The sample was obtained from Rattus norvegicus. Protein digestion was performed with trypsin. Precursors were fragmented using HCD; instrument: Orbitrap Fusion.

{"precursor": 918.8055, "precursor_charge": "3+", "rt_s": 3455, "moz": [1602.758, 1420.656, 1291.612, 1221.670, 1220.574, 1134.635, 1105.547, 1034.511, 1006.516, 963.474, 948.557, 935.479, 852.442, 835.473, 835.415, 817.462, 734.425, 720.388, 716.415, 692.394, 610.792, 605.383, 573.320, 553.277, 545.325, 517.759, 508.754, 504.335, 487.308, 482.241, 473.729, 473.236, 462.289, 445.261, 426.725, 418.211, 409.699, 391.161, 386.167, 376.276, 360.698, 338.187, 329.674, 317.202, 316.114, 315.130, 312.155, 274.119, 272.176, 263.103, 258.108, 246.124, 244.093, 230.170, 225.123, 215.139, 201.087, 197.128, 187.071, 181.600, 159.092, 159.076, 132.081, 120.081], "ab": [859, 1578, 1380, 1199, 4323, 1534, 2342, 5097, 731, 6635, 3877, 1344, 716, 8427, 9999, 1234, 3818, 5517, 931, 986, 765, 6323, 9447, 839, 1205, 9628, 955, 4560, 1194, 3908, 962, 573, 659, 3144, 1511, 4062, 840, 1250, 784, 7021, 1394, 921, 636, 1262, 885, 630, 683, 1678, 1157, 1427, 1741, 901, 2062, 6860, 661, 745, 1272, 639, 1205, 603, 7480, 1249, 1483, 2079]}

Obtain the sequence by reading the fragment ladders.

The neutral mass is 2753.395 Da for the 3+ precursor at m/z 918.8055.

y-ion series, C-terminus onward, starting at 19.018 (water plus a proton):
y1 376.276: +357.258 = K(+229.16)
y2 504.335: +128.059 = Q
y3 605.383: +101.048 = T
y4 734.425: +129.042 = E
y5 835.473: +101.048 = T
y6 948.557: +113.084 = L/I
y7 1134.635: +186.078 = W
y8 1221.670: +87.035 = S
Step from the final y ion to the whole peptide (MH+): 1532.73 = a stretch of undetermined residues

b series, reading in from the N-terminus, initial value a proton (1.007):
b1 317.202: +316.195 = S with the terminal +229.16
b2 445.261: +128.059 = Q
b3 573.320: +128.059 = Q
b4 720.388: +147.068 = F
b5 835.415: +115.027 = D
b6 963.474: +128.059 = Q
b7 1034.511: +71.037 = A
b8 1105.547: +71.036 = A
b9 1220.574: +115.027 = D
b10 1291.612: +71.038 = A
b11 1420.656: +129.044 = E

Given the precursor mass, the b ion at 1420.656 and the y ion at 1221.670 break bonds that are 113.08 apart: L/I

Match: (+229.16)-SQQFDQAADAELSWITETQK(+229.16), calculated mass 2753.391 Da. The ladders do not distinguish L from I.

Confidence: confident, 99%
Ion assignments:
120.081  imm(F)
159.076  int(AD-CO)
159.092  imm(W)
187.071  int(AD)
197.128  int(IT-H2O)
201.087  int(AE)
215.139  int(IT)
230.170  intact tag
244.093  int(DQ)
246.124  int(SW-CO)
258.108  int(AAD)
263.103  int(FD)
274.119  int(SW)
315.130  int(DQA)
316.114  int(DAE)
317.202  b1
376.276  y1
386.167  int(DQAA)
391.161  int(QFD)
445.261  b2
487.308  y2-NH3
504.335  y2
545.325  a3
573.320  b3
605.383  y3
692.394  a4
716.415  y4-H2O
720.388  b4
734.425  y4
817.462  y5-H2O
835.415  b5
835.473  y5
852.442  y13-NH3 2+
935.479  a6
948.557  y6
963.474  b6
1006.516  a7
1034.511  b7
1105.547  b8
1134.635  y7
1220.574  b9
1221.670  y8
1291.612  b10
1420.656  b11
1602.758  b13-H2O